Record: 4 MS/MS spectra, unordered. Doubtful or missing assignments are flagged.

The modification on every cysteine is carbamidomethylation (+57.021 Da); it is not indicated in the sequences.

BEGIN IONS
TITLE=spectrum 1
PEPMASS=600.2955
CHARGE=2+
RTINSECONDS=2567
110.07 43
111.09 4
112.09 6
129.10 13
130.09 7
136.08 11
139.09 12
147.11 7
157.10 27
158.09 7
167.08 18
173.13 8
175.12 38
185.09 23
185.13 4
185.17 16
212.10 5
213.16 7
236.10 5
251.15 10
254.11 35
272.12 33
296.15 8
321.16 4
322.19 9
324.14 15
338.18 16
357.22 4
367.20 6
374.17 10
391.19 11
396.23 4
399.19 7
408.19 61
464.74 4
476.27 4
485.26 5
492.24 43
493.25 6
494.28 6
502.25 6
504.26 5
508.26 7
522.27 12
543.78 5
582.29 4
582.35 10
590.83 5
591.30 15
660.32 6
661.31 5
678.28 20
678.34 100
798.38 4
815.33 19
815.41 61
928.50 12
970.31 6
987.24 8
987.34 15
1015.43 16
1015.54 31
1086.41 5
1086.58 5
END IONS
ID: (ac)-AASLHWTSER (confident, 99%)
Elemental formula: C52H78N16O17
Calculated monoisotopic mass: 1198.5731 Da
Explained intensity: 46%
Protein match: Succinate dehydrogenase [ubiquinone] cytochrome b small subunit, mitochondrial (SDHD, O14521)
Peak labels: 110.07 immonium H, 112.09 immonium R-NH3, 157.10 a2, 158.09 y1-NH3, 167.08 b2-H2O, 175.12 y1, 185.09 b2, 251.15 int(LH), 254.11 b3-H2O, 272.12 b3, 296.15 int(HW-CO), 324.14 int(HW), 338.18 int(SLH), 367.20 b4-H2O, 374.17 y3-NH3, 391.19 y3, 399.19 y6-H2O++, 408.19 y6++, 464.74 y7++, 492.24 y4, 522.27 b5

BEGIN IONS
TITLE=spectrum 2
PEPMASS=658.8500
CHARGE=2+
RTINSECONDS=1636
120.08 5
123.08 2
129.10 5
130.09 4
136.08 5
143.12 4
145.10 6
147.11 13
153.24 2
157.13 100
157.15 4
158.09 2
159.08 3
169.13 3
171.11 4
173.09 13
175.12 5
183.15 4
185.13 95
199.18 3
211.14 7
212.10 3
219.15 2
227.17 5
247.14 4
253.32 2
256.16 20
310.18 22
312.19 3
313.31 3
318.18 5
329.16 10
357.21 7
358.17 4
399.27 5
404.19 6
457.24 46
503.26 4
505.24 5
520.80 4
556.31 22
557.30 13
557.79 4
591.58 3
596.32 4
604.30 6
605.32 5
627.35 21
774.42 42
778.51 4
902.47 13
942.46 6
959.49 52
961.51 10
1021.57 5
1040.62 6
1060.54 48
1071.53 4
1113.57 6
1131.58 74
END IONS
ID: ALATGQFAVFYK at M+1 (probable, 90%)
Elemental formula: C64H94N14O16
Calculated monoisotopic mass: 1314.6972 Da
Explained intensity: 82%
Protein match: Mitochondrial tRNA-specific 2-thiouridylase 1 (TRMU, O75648)
Peak labels: 120.08 immonium F, 129.10 y1-H2O, 130.09 y1-NH3, 136.08 immonium Y, 143.12 int(AV-CO), 145.10 int(AT-CO), 147.11 y1, 157.13 a2, 159.08 int(TG), 171.11 int(AV), 173.09 int(AT), 185.13 b2, 256.16 b3, 310.18 y2, 318.18 int(FAV), 357.21 b4, 358.17 int(ATGQ), 404.19 int(GQFA), 457.24 y3, 556.31 y4, 627.35 y5, 774.42 y6, 902.47 y7, 942.46 y8-NH3, 959.49 y8, 1060.54 y9, 1113.57 y10-H2O, 1131.58 y10

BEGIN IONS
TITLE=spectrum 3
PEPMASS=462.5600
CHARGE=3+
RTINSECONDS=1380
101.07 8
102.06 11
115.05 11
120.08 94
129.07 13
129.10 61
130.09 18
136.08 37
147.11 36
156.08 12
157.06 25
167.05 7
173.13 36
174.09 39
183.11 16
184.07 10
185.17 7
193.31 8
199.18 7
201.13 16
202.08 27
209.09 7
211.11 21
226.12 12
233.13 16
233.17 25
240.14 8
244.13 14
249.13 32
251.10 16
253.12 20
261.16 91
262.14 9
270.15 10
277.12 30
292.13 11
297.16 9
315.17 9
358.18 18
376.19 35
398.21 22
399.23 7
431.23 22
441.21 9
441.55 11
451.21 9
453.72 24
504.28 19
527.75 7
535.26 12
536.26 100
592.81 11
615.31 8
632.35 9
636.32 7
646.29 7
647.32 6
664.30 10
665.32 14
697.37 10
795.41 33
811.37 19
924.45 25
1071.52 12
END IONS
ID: NSLFEYQKN(deam)NK (possible, 60%); else NSLFEYQKNN(deam)K (unlikely, 30%)
Too few site-determining ions to place the modification firmly.
Protein match: Fibrinogen alpha chain (FGA, P02671)
Peak labels for the first candidate: 101.07 immonium Q, 102.06 immonium E, 120.08 immonium F, 129.10 y1-H2O, 130.09 y1-NH3, 136.08 immonium Y, 147.11 y1, 173.13 int(SL-CO), 174.09 a2, 183.11 int(SL-H2O), 184.07 b2-H2O, 201.13 int(SL), 202.08 b2, 244.13 y2-NH3, 249.13 int(FE-CO), 261.16 y2, 277.12 int(FE), 292.13 int(YQ), 297.16 b3-H2O, 315.17 b3, 358.18 y3-H2O, 376.19 y3, 398.21 y6++, 453.72 y7-H2O++, 504.28 y4, 527.75 y8-NH3++, 535.26 int(YQKN(deam)), 536.26 y8++, 592.81 y9++, 615.31 y5-NH3, 632.35 y5, 636.32 y10++, 795.41 y6, 924.45 y7, 1071.52 y8

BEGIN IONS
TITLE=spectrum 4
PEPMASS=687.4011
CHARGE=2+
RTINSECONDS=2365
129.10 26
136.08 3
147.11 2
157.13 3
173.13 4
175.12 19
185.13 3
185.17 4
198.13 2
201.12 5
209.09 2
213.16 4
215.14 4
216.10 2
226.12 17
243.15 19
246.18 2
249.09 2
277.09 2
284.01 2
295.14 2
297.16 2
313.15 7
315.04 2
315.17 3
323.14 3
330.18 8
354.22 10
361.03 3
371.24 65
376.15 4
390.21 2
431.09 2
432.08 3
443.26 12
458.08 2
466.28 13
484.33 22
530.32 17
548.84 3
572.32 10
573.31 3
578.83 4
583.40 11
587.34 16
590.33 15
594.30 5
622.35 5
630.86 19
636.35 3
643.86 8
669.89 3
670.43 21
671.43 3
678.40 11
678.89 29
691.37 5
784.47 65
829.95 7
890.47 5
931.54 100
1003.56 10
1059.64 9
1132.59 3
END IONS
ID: LSNKFNSVIPVR (confident, 99%)
Elemental formula: C62H104N18O17
Calculated monoisotopic mass: 1372.7827 Da
Explained intensity: 77%
Protein match: Protection of telomeres protein 1 (POT1, Q9NUX5)
Peak labels: 173.13 a2, 175.12 y1, 185.17 int(VI-CO), 201.12 b2, 213.16 int(VI), 243.15 int(NK), 297.16 b3-H2O, 315.17 b3, 330.18 int(SNK), 354.22 y3-NH3, 371.24 y3, 390.21 int(NKF), 443.26 b4, 484.33 y4, 530.32 y9++, 572.32 b5-H2O, 573.31 b5-NH3, 578.83 y10-NH3++, 583.40 y5, 587.34 y10++, 590.33 b5, 622.35 y11-NH3++, 630.86 y11++, 670.43 y6, 678.40 p-H2O++, 678.89 p-NH3++, 784.47 y7, 890.47 b8, 931.54 y8, 1003.56 b9, 1059.64 y9

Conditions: The sample originates from Homo sapiens. Protease used: trypsin. The data were collected using HCD fragmentation.